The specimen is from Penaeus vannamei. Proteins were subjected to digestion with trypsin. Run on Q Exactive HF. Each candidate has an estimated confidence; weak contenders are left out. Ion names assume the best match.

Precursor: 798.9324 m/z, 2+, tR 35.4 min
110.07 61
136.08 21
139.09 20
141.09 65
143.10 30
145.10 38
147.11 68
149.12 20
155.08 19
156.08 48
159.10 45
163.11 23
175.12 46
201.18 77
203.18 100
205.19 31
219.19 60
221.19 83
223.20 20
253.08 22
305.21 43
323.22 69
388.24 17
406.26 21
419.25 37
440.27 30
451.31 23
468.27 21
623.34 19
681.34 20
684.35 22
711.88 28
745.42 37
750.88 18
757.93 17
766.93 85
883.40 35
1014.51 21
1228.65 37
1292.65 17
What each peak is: 175.12 -> y1; 406.26 -> b1; 745.42 -> y7; 766.93 -> precursor-64^2+
Candidate: (itraq8)-TIAM(ox)DGTEGLIR
Chance of being right: 90%
Other candidates: none close
PTMs: an iTRAQ 8-plex tag on the N-terminus and oxidation on M4 | Molecular formula: C60[13C]7H117N18[15N]O23S | Monoisotopic mass: 1595.8496 Da | Precursor error: +0.4 ppm | Share of listed intensity explained: 13% | Bond coverage: 3 of 11 | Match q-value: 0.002 | Measured neutral mass: 1595.850 Da | Residues whose order the peaks leave open: I2-D5, G6-I11